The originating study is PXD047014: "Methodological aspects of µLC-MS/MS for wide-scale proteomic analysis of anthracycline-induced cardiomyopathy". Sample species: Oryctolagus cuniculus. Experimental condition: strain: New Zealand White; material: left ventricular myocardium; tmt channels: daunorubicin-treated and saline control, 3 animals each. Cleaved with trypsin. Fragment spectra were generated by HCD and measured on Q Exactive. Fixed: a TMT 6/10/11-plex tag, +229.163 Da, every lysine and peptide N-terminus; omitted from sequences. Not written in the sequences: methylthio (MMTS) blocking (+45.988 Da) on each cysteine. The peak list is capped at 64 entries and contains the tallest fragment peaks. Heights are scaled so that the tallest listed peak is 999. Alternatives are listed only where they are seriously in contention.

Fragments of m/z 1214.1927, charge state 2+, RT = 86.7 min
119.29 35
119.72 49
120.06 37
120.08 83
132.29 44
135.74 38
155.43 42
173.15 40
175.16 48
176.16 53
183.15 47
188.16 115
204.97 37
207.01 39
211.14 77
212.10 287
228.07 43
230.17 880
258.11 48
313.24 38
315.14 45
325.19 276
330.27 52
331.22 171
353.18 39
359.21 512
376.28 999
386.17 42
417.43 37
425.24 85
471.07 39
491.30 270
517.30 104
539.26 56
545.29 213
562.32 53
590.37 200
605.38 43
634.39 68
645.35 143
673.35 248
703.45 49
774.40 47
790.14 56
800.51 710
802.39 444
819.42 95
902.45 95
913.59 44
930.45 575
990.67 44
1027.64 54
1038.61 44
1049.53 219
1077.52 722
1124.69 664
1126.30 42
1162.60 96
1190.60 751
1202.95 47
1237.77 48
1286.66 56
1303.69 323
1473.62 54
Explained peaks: 376.28 (y1), 491.30 (y2), 590.37 (y3), 703.45 (y4), 800.51 (y5), 913.59 (y6), 1027.64 (y7), 1124.69 (y8), 1237.77 (y9), 359.21 (b1), 545.29 (b2), 673.35 (b3), 802.39 (b4), 930.45 (b5), 1077.52 (b6), 1190.60 (b7), 1303.69 (b8), 1286.66 (b8-NH3), 331.22 (a1), 517.30 (a2), 645.35 (a3), 774.40 (a4), 902.45 (a5), 1049.53 (a6), 1162.60 (a7), 183.15 (int IP-CO), 211.14 (int IP), 212.10 (int PN), 258.11 (int QE), 315.14 (int WQ), 325.19 (int IPN), 386.17 (int QEQ), 425.24 (int PLVD), 634.39 (int PNLPLV), 120.08 (immonium F), 230.17 (cleaved tag)
First choice: EWQEQFLIPNLPLVDK
Certainty: 0.99
Runners-up: none found
Mods: only the fixed ones
Mass error: +3.8 ppm
Matched intensity: 88%
Cleavages seen: 15 of 15
Protein: Nipsnap homolog 3A (NIPSNAP3A, G1SU01)
Position in protein: 108-123
Taxon: Oryctolagus cuniculus
Observed mass: 2426.371 Da